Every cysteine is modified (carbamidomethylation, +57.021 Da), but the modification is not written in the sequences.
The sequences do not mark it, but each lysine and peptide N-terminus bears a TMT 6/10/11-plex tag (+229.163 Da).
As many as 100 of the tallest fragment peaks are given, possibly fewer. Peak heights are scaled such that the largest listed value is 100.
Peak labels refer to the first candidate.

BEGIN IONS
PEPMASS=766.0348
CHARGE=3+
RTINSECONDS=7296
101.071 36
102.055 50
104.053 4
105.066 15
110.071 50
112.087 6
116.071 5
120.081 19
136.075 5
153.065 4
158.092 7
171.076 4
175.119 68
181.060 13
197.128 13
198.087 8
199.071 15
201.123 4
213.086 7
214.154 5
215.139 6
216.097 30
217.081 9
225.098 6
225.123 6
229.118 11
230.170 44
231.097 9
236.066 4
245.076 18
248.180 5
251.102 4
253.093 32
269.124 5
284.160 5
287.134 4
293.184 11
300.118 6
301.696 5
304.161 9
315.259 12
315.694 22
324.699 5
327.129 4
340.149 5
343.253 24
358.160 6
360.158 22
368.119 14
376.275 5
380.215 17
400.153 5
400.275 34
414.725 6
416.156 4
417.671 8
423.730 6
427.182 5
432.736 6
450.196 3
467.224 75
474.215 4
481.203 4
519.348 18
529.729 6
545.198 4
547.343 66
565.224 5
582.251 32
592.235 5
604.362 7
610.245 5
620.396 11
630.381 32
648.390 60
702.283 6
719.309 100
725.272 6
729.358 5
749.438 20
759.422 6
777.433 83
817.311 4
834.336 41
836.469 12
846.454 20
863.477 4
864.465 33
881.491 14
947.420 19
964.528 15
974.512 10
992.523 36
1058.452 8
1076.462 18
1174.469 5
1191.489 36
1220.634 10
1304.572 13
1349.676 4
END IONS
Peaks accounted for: 719.309: y5 | 777.433: b5 | 467.224: y3 | 175.119: y1 | 547.343: b3 | 648.390: b4 | 102.055: immonium E | 110.071: immonium H | 230.170: tag ion | 834.336: y6 | 992.523: b7 | 1191.489: y9 | 101.071: immonium Q | 400.275: b2 | 864.465: b6 | 582.251: y4 | 253.093: int DH | 630.381: b4-H2O | 216.097: int SQ | 343.253: b1 | 360.158: y5++ | 846.454: b6-H2O | 749.438: a5 | 120.081: immonium F | 947.420: y7 | 1076.462: y8 | 519.348: a3 | 245.076: int DE | 964.528: a7 | 199.071: int ES-H2O | 368.119: int DHD | 1304.572: y10 | 836.469: a6 | 315.259: a1 | 229.118: int ID | 620.396: a4 | 1220.634: b9 | 974.512: b7-H2O | 231.097: int TE | 217.081: int ES | 304.161: y2 | 417.671: y6++ | 198.087: int SQ-H2O | 1058.452: y8-H2O | 158.092: y1-NH3 | 213.086: int TE-H2O | 759.422: b5-H2O | 225.098: int DH-CO | 529.729: y8-H2O++ | 702.283: y5-NH3 | 112.087: immonium R-NH3 | 358.160: int IDE | 565.224: y4-NH3 | 1174.469: y9-NH3 | 136.075: immonium Y | 340.149: int IDE-H2O | 545.198: int HDYE | 1349.676: b10 | 416.156: int HDY | 201.123: int ID-CO | 817.311: y6-NH3 | 474.215: y7++ | 481.203: int IDHD | 287.134: y2-NH3 | 450.196: y3-NH3
ID: LGFTESQIDEIDHDYER
Reliability: 0.99
Chemical formula: C97[13C]4H151N24[15N]O36; Matched intensity: 85%; Bonds covered: 16 of 16; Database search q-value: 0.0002; Protein: Receptor-interacting serine/threonine-protein kinase 1 (Ripk1, Q60855); Protein positions: 590-606; Stretches of unproven order: none

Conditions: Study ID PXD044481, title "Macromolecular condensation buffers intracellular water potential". Sample source (organism): Mus musculus. Conditions of this sample: material: primary lung fibroblasts; tmt channels: control, hypoosmotic, hyperosmotic, low temperature, high temperature (duplicates) mixed in one run. Protease used: trypsin. Acquisition details: instrument Q Exactive, fragmentation HCD.